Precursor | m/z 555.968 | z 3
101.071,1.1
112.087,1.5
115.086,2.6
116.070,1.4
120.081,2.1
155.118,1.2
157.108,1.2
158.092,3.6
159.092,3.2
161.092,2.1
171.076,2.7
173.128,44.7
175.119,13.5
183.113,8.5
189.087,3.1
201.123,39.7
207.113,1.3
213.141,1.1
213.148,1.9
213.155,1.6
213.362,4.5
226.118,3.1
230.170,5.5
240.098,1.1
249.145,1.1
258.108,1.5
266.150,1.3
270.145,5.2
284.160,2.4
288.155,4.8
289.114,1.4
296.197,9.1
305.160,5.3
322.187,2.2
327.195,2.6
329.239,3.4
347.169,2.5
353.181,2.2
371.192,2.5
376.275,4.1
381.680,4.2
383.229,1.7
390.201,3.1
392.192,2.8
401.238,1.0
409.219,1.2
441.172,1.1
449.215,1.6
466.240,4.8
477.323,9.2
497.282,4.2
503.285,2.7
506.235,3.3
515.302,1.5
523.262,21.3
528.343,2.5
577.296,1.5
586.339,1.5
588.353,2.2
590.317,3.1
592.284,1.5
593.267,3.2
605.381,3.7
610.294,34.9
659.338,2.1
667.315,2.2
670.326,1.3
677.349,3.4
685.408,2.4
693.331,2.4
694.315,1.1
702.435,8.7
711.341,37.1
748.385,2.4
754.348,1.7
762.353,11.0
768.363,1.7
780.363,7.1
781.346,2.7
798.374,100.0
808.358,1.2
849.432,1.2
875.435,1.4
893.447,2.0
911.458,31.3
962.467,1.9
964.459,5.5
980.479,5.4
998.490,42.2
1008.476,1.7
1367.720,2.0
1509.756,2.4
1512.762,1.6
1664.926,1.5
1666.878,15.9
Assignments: 376.28 = y1 +K(tmt) | 477.32 = y2 +T | 605.38 = y3 +Q | 702.44 = y4 +P | 390.20 = b1 +(tmt)-C(cam) | 503.29 = b2 +L | 590.32 = b3 +S | 677.35 = b4 +S | 748.39 = b5 +A | 849.43 = b6 +T | 964.46 = b7 +D | 588.35 = y3-17 | 685.41 = y4-17 | 659.34 = b4-18 | 101.07 = Q immonium | 230.17 = whole tag
Suggested sequence: (tmt)-C(cam)LSSATDPQTK(tmt)
Confidence: fairly high
Modifications: a TMT 6/10/11-plex tag on the N-terminus, carbamidomethylation on C1 and a TMT 6/10/11-plex tag on K11; Monoisotopic mass: 1664.8809 Da; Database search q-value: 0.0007

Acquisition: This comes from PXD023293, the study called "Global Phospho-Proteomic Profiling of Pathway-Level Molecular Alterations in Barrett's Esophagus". Sample species: Homo sapiens. Proteins were digested with trypsin. Source instrument: Q Exactive HF-X. The software merged each recognised isotope cluster into one peak at charge 1.